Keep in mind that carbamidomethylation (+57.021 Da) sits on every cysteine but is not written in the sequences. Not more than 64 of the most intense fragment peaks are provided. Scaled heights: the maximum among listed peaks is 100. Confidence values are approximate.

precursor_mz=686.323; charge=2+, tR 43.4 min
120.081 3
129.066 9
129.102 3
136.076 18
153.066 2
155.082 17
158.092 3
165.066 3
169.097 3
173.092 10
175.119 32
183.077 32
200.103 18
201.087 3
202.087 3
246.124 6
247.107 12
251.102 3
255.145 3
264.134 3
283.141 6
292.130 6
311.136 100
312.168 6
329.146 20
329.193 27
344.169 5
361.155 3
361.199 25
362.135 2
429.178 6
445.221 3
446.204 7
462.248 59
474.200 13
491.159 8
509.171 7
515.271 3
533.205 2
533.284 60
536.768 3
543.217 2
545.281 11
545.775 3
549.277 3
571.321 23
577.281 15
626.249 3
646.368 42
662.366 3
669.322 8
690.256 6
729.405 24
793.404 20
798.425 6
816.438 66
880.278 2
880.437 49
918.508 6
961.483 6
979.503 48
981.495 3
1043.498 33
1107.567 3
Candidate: EAQYSM[Oxidation]LATWR
Estimated probability: 99%
Chemical formula: C60H90N16O19S
Taxon: Homo sapiens
Measured neutral mass: 1370.631 Da
Stretches of unproven order: E1-A2
Annotated peaks: 136.076 = Y immonium | 158.092 = y1-NH3 | 173.092 = a2 | 175.119 = y1 | 183.077 = b2-H2O | 200.103 = internal-AQ | 201.087 = b2 | 251.102 = internal-YS | 264.134 = internal-QY-CO | 292.130 = internal-QY | 311.136 = b3-H2O | 329.146 = b3 | 344.169 = y2-NH3 | 361.199 = y2 | 445.221 = y3-NH3 | 462.248 = y3 | 474.200 = b4-H2O | 515.271 = y4-H2O | 533.284 = y4 | 577.281 = y9-H2O++ | 646.368 = y5 | 729.405 = y6-CH4SO | 793.404 = y6 | 816.438 = y7-CH4SO | 880.437 = y7 | 979.503 = y8-CH4SO | 1043.498 = y8 | 1107.567 = y9-CH4SO

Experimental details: The sample under study is from Homo sapiens. The peptides come from proteins digested with trypsin. The method of fragmentation was HCD.